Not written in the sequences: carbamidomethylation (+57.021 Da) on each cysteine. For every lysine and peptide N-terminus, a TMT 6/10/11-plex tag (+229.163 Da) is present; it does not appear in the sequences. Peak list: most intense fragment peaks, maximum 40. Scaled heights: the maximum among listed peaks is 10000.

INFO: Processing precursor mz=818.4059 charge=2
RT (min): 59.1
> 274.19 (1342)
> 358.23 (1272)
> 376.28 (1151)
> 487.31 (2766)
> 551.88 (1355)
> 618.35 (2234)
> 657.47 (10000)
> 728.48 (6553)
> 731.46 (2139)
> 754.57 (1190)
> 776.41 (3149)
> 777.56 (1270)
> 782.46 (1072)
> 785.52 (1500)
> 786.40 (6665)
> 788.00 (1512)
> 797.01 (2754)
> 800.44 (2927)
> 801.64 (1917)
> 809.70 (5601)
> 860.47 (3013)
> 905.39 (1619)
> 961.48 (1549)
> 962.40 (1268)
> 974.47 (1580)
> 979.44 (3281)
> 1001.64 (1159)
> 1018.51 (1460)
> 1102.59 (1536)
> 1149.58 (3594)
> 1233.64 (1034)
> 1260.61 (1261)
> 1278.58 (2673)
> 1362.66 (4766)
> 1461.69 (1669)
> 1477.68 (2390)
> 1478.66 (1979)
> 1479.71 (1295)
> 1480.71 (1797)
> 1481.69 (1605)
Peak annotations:
m/z 274.19: y2
m/z 776.41: y6
m/z 905.39: y7
m/z 1018.51: y8
m/z 1149.58: y9
m/z 1278.58: y10
m/z 358.23: b1
m/z 487.31: b2
m/z 618.35: b3
m/z 731.46: b4
m/z 860.47: b5
m/z 974.47: b6
m/z 1102.59: b7
m/z 1233.64: b8
m/z 1362.66: b9
m/z 1461.69: b10
m/z 1260.61: y10-H2O
m/z 809.70: precursor-H2O(2+)
m/z 777.56: y6 isotope
Top hit: QQ(deam)MLENQMEVR
Confidence: 95%
Other contenders: none close
Calculated monoisotopic mass: 1634.7959 Da
Precursor error: +0.8 ppm
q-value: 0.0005
Organism: Homo sapiens
Residues the ladder does not order: none

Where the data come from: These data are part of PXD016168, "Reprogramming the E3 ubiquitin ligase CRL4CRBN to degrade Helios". Species sampled: Homo sapiens. Conditions of this sample: run type: fraction series; strain: Jurkat; material: cells; health: T-cell acute lymphoblastic leukemia cell line; time: 4 hours; tmt channels: vehicle (DMSO) x3, ALV1 1 µM, ALV2 1 µM; fraction: 7. Enzymatic digestion was performed using trypsin. Precursors were fragmented using CID; instrument: Orbitrap Fusion Lumos. Low-resolution MS/MS; allow 0.5 m/z on fragment masses.